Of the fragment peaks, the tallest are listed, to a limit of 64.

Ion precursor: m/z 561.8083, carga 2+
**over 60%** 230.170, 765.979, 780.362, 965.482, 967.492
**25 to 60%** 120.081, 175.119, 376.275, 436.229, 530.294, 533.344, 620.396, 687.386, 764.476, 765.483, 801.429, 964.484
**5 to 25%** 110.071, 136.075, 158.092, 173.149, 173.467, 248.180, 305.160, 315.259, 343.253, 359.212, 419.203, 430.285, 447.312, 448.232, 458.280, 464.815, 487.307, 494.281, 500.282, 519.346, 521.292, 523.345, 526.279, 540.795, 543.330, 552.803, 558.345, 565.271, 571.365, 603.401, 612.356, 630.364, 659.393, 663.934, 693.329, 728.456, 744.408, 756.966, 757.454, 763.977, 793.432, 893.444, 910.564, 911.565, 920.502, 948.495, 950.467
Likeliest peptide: [TMT6plex]-ISQEGGFR
Confidence in the match: near certain
Also possible: n/a
Modifications: a TMT 6/10/11-plex tag on the N-terminus
Molecular formula: C46[13C]4H80N13[15N]O15
Precursor error: -1.0 ppm
Cleavages seen: 7 of 7
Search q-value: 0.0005
Protein's organism: Chaetomium thermophilum
Annotated peaks: 120.081 -> imm(F) | 158.092 -> y1-NH3 | 175.119 -> y1 | 230.170 -> intact tag | 305.160 -> y2-NH3 | 315.259 -> a1 | 343.253 -> b1 | 419.203 -> y4-NH3 | 430.285 -> b2 | 436.229 -> y4 | 552.803 -> precursor-H2O^2 | 558.345 -> b3 | 565.271 -> y5 | 659.393 -> a4 | 687.386 -> b4 | 693.329 -> y6 | 744.408 -> b5 | 780.362 -> y7 | 801.429 -> b6 | 920.502 -> a7 | 948.495 -> b7

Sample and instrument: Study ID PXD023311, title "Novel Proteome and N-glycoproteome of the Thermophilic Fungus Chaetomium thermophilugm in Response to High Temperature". organism=Thermochaetoides thermophila. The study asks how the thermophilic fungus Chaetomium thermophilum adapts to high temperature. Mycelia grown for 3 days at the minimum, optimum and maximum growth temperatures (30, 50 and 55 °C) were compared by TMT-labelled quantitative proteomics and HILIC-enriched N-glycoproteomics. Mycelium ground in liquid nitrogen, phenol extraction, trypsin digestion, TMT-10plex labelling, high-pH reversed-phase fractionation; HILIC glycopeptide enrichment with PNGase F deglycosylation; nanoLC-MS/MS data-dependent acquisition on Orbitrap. Conditions of this sample: strain: CGMCC 3.17990; material: mycelium; medium: CCM medium; time: 3 days growth; temperature: 30, 50 and 55 °C mixed in one TMT set; fraction: 2. The digest was prepared with trypsin. Instrument: Q Exactive Plus (fragmentation by HCD).